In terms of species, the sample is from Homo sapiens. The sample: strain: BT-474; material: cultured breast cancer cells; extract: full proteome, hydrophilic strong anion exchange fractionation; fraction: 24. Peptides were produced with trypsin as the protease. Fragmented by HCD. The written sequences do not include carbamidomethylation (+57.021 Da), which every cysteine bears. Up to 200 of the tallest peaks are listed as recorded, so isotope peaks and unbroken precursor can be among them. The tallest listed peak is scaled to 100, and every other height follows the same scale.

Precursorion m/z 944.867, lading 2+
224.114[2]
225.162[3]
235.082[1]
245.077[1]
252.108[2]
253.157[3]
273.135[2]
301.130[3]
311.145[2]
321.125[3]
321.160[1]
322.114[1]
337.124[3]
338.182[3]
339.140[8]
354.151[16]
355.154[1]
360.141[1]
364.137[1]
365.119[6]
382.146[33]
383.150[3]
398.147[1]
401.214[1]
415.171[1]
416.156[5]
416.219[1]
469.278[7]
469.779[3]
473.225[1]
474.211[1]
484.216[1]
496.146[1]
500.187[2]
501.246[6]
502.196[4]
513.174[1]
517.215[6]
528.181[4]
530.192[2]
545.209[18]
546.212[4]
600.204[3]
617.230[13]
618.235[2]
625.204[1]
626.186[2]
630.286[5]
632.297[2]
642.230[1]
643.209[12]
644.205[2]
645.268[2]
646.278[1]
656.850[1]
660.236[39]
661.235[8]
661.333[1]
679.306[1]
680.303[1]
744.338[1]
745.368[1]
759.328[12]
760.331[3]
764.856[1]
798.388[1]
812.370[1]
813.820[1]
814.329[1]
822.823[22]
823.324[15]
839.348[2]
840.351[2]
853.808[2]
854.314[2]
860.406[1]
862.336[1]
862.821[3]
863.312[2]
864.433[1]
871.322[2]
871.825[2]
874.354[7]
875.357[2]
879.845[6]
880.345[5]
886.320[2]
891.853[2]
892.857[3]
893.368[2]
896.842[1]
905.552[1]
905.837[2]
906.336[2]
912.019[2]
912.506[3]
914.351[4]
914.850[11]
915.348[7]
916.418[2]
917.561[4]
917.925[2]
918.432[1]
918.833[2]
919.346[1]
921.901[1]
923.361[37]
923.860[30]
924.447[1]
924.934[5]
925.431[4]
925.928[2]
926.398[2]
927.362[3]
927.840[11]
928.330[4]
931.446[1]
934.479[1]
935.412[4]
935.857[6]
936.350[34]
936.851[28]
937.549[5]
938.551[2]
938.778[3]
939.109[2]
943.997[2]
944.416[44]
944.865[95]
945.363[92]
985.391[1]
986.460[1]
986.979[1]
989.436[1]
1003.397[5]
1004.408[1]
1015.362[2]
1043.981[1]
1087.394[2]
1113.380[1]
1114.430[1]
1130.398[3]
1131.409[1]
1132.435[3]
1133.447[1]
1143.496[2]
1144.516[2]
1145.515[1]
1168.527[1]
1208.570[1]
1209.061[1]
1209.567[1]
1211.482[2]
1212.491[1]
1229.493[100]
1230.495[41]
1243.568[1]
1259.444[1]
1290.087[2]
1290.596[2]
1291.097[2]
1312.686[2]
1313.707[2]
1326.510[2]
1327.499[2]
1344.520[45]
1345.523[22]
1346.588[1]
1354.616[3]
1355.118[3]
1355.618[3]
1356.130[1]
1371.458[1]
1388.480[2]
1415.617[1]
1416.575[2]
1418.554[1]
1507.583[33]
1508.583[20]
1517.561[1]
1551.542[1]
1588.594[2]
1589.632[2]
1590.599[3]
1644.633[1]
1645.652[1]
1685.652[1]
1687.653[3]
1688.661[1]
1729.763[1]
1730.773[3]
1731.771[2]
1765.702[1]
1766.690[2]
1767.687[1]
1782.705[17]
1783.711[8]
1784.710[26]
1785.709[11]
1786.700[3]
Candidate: [Carbamyl]-SNHYDPEEDEEYYR
Est. probability: 99%
Mods: carbamylation on the N-terminus | Molecular formula: C80H105N21O33 | Calculated mass: 1887.7184 Da | Matched intensity: 64% | Bonds covered: 12 of 13 | Protein match: Tight junction protein 1 (TJP1, Q07157) | Residues: 1343-1356 | Taxon: Homo sapiens
Fragment annotation: {"224.114": "NH-CO internal", "245.077": "ED internal", "252.108": "NH internal", "273.135": "HY-CO internal", "301.130": "HY internal", "338.182": "y2", "354.151": "a3", "355.154": "a3 13C", "364.137": "b3-H2O", "365.119": "b3-NH3", "382.146": "b3", "383.150": "b3 13C", "415.171": "NHY internal", "416.156": "HYD internal", "484.216": "y3-NH3", "501.246": "y3", "517.215": "a4", "528.181": "b4-NH3", "545.209": "b4", "546.212": "b4 13C", "630.286": "y4", "642.230": "b5-H2O", "643.209": "b5-NH3", "660.236": "b5", "661.235": "b5 13C", "759.328": "y5", "760.331": "y5 13C", "813.820": "y12-H2O 2+", "814.329": "y12-H2O 2+ 13C", "822.823": "y12 2+", "823.324": "y12 2+ 13C", "874.354": "y6", "875.357": "y6 13C", "879.845": "y13 2+", "880.345": "y13 2+ 13C", "935.857": "prec-H2O 2+", "936.350": "prec-NH3 2+", "936.851": "prec-NH3 2+ 13C", "944.865": "prec 2+", "945.363": "prec 2+ 13C", "985.391": "y7-H2O", "1003.397": "y7", "1004.408": "y7 13C", "1015.362": "b8", "1113.380": "b9-NH3", "1114.430": "y8-H2O", "1130.398": "b9", "1131.409": "b9 13C", "1132.435": "y8", "1133.447": "y8 13C", "1211.482": "y9-H2O", "1212.491": "y9-H2O 13C", "1229.493": "y9", "1230.495": "y9 13C", "1259.444": "b10", "1326.510": "y10-H2O", "1344.520": "y10", "1345.523": "y10 13C", "1371.458": "b11-NH3", "1388.480": "b11", "1507.583": "y11", "1508.583": "y11 13C", "1551.542": "b12", "1644.633": "y12"}